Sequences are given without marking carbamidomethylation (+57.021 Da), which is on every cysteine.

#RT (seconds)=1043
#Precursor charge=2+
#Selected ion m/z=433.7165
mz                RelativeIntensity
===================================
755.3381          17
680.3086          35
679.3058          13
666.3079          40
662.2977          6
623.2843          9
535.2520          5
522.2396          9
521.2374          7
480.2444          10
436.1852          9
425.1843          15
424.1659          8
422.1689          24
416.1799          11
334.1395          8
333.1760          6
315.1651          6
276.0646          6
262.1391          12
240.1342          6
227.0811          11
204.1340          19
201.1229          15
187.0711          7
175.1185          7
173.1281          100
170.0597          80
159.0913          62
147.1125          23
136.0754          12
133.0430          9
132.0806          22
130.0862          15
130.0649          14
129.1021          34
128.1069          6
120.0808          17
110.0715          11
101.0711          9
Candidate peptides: {"TVGEFEGK": "99%"}
Theoretical neutral mass: 865.4181 Da
Order not shown by the fragments: T1-V2, G3-E4
Fragment assignments:
y1: 147.1125
y2: 204.1340
y3: 333.1760
y4: 480.2444
y6: 666.3079
b2: 201.1229
y1-H2O: 129.1021
y1-NH3: 130.0862
y3-H2O: 315.1651
b3-H2O: 240.1342
a2: 173.1281
int(GEF): 334.1395
imm F: 120.0808

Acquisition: The sample originates from Actinia fragacea. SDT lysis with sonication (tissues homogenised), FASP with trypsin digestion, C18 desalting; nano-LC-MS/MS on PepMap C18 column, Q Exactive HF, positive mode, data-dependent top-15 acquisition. Conditions of this sample: extract: SDT buffer protein extract, trypsin digest. Protease used: trypsin. Data acquired on Q Exactive HF.